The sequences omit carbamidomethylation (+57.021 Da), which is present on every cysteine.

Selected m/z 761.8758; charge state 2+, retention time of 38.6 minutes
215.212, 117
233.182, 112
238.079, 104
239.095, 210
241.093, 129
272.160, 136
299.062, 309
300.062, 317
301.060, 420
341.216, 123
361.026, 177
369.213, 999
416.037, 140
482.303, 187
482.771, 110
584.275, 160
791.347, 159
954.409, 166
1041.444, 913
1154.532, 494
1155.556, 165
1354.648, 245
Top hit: PAK[Lactyl]LSYTEAEGER [toss-up]
Observed mass: 1521.737 Da
Ions assigned:
215.212, 117 = none
233.182, 112 = none
238.079, 104 = none
239.095, 210 = none
241.093, 129 = none
272.160, 136 = internal-AK[Lactyl]
299.062, 309 = none
300.062, 317 = none
301.060, 420 = none
341.216, 123 = a3
361.026, 177 = none
369.213, 999 = b3
416.037, 140 = none
482.303, 187 = b4
482.771, 110 = none
584.275, 160 = none
791.347, 159 = y7
954.409, 166 = y8
1041.444, 913 = y9
1154.532, 494 = y10
1155.556, 165 = none
1354.648, 245 = y11

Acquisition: Origin (species): Homo sapiens. Conditions of this sample: strain: HepG2; material: cells; health: hepatoblastoma; genotype: SIRT1 knockout; extract: lysine lactylation peptide enrichment (pan anti-Kla). Digestion protease: trypsin. Acquisition details: instrument Q Exactive HF, fragmentation HCD.